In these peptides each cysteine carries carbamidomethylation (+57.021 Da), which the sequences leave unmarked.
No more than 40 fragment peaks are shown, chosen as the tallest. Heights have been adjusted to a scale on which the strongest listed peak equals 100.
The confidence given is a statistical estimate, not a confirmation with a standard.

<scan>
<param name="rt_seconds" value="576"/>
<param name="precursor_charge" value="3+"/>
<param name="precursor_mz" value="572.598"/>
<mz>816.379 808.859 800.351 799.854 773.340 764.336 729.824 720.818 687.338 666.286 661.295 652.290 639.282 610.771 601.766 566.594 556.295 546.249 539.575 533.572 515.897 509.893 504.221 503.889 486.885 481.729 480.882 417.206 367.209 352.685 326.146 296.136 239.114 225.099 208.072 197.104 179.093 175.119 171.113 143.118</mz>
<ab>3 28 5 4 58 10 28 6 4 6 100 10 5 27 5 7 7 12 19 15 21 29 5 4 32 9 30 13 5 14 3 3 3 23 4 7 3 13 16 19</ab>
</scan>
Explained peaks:
143.118,a2
171.113,b2
175.119,y1
197.104,int. SH-CO
225.099,int. SH
239.114,int. HT
296.136,int. ASH
326.146,int. SHT
352.685,y5++
417.206,y6++
481.729,y7++
486.885,y11+++
515.897,y12+++
539.575,y13+++
546.249,y8++
556.295,y4-NH3
566.594,prec-H2O+++
601.766,y9-H2O++
610.771,y9++
652.290,y10-H2O++
661.295,y10++
687.338,y5-NH3
720.818,y11-H2O++
729.824,y11++
764.336,y12-H2O++
773.340,y12++
799.854,y13-H2O++
800.351,y13-NH3++
808.859,y13++
816.379,y6-NH3
Peptide call: VASHTEEEEMNQRR - 99%
Chemical formula: C67H110N24O27S
Calculated monoisotopic mass: 1714.7693 Da
Explained intensity: 83%
Bonds covered: 10 of 13
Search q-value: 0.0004
Neutral mass: 1714.772 Da
Residues the ladder does not order: M10-R13

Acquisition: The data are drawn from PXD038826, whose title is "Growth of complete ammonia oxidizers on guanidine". Sample origin: Candidatus Nitrospira inopinata. The protease here was trypsin. MS2 spectra: HCD, acquired on Q Exactive HF.